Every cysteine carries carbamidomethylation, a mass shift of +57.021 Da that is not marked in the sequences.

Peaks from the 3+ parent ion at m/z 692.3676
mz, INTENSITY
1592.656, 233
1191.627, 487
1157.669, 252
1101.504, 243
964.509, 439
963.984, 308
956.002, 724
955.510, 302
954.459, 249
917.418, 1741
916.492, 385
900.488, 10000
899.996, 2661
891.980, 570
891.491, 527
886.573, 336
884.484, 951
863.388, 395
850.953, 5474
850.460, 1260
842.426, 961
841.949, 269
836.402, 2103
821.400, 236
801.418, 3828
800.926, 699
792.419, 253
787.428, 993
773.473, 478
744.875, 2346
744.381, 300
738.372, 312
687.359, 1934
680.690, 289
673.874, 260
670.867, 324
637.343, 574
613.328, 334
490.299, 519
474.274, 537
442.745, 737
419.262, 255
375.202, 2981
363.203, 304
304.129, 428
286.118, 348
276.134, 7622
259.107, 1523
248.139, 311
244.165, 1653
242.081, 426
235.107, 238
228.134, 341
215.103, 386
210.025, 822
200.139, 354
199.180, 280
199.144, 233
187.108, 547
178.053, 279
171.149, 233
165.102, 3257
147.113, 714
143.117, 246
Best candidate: FQVVIN(deam)GREFPPAEAGSKK
Assignment confidence: 0.98
Chemical formula: C94H147N25O28 | Theoretical neutral mass: 2074.0847 Da | Precursor error: -1.8 ppm | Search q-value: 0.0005 | Protein match: Double-stranded RNA-specific adenosine deaminase (ADAR, P55265) | Order not fixed by the main ion series: G7-F10, P12-E14, G16-K18
Explained peaks: {"y1+": 147.11, "internal VV-CO": 171.15, "internal VV": 199.14, "internal QV-CO": 200.14, "internal QV": 228.13, "a2+": 248.14, "b2-NH3+": 259.11, "b2+": 276.13, "b3+": 375.20, "y4+": 419.26, "y9++": 442.75, "b4+": 474.27, "y5+": 490.30, "y13++": 687.36, "y14++": 744.88, "y8+": 787.43, "y15-H2O++": 792.42, "y15++": 801.42, "y16-H2O++": 841.95, "y16++": 850.95, "y9+": 884.48, "y17-NH3++": 891.98, "y17++": 900.49, "y18-H2O++": 955.51, "y18++": 964.51, "b10+": 1191.63}

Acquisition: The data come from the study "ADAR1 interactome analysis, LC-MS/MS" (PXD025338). Organism(s): Homo sapiens. Recorded for this sample: strain: HEK-293T; material: cells. Enzyme: trypsin. The peptide ions were fragmented by HCD; the mass spectrometer was Q Exactive.